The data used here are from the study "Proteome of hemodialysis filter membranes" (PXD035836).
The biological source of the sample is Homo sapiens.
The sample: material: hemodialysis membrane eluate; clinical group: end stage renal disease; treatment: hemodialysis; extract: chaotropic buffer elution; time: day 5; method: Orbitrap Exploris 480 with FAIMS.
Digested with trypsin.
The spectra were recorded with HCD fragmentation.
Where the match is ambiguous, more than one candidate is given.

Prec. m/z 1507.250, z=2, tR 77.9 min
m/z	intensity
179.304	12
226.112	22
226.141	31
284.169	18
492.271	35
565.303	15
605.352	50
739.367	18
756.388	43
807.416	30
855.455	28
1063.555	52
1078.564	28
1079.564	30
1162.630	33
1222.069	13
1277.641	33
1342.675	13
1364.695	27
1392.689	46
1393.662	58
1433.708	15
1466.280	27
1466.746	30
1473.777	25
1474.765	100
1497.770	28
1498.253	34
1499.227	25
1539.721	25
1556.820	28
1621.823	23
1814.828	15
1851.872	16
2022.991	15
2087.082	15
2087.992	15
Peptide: VADALTNAVAHVDDM(+15.99)PN(+0.98)ALSALSDLHAHK (favoured, 80%); VADALTNAVAHVDDM(+15.99)PNALSALSDLHAHK selected as M+1 (outside chance, 5%)
The extra dalton could be deamidation or an isotope peak.
From protein: Hemoglobin subunit alpha (HBA1, P69905)
Ions assigned under the best match: y14 = 1474.765; b11 = 1063.555; y5 = 605.352; b14 = 1392.689; b8 = 756.388; y4 = 492.271; prec-H2O++ = 1498.253; b13 = 1277.641; b12 = 1162.630; y10 iso1 = 1079.564; y7 = 807.416; y10 = 1078.564; b9 = 855.455; y26++ = 1364.695; b15 = 1539.721; y15 = 1621.823; b8-NH3 = 739.367; y2 = 284.169; y17 = 1851.872; y19 = 2087.992; y23++ = 1222.069